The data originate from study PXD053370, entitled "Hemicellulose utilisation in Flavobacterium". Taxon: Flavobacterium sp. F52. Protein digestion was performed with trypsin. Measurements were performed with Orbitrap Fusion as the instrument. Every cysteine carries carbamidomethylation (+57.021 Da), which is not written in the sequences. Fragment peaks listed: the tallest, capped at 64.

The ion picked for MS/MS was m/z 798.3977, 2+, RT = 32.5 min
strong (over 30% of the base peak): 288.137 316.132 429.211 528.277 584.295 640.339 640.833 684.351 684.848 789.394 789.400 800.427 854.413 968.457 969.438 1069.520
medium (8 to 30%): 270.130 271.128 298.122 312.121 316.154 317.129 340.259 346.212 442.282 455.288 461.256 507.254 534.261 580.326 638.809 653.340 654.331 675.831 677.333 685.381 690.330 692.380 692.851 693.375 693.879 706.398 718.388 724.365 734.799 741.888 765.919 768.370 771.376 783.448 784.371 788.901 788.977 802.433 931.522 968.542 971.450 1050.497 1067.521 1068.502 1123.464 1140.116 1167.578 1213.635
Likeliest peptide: EWIVVDAEGHN[+0.9840]LGR
Posterior probability: 0.90
Modifications: deamidation on N11
Elemental formula: C70H106N20O23
Error: +4.3 ppm
Backbone bonds with an ion: 6 of 13
From protein: Large ribosomal subunit protein uL13 (rplM, A0A1G5AM25)
Residues: 19-32
Order not fixed by the main ion series: E1-W2, A7-E8, G9-R14
Assignments:
429.211  b(3)+
789.394  prec-H2O++
969.438  y(9)+
528.277  b(4)+
854.413  y(8)+
640.833  y(12)++
316.132  b(2)+
288.137  a(2)+
584.295  y(11)++
1167.578  y(11)+
654.331  y(6)+
298.122  b(2)-H2O+
1068.502  y(10)+
1050.497  y(10)-H2O+
724.365  b(6)-H2O+